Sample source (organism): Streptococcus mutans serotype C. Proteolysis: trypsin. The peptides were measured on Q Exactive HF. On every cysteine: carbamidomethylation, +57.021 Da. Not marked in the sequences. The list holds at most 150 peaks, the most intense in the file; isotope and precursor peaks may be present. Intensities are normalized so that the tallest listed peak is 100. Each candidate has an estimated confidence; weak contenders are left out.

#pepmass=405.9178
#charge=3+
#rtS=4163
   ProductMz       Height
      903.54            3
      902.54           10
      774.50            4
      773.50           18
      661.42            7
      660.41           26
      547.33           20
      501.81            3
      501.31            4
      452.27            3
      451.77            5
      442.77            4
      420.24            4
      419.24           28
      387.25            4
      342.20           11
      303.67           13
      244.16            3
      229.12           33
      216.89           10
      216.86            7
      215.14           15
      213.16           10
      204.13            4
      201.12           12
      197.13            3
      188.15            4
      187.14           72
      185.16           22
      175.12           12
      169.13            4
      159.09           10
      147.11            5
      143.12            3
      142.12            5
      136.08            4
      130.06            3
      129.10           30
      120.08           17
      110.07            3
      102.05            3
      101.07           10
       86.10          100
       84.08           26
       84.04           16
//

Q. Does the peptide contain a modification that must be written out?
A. Negative.

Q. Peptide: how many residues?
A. 11 amino acid residues.

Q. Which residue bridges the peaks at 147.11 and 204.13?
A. The gap is 57.02, which matches glycine (G), residue mass 57.02.

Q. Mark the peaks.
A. y1 +K (147.11), y2 +G (204.13), y8 (902.54), y8 2+ (451.77), y9 2+ +V (501.31), b2 +LT (215.14), b8 2+ (442.77), y1-H2O (129.10), b2-H2O (197.13), a2 (187.14), imm. K-NH3 (84.08), imm. L/I (86.10), a2 iso1 (188.15), y8 2+ iso1 (452.27), y9 2+ iso1 (501.81), y8 iso1 (903.54)

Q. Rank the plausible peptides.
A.
1. LTVKDVDLKGK (probable)

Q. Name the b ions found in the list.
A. b2 and b8.

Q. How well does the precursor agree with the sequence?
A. The mass error is +6.7 ppm, as the calculated m/z is 405.9151.

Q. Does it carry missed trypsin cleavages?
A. Missed cleavage count: 2; located after K4 and K9.

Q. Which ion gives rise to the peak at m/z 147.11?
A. Assignment for m/z 147.11: y1, i.e. the last residue (K), charge 1+.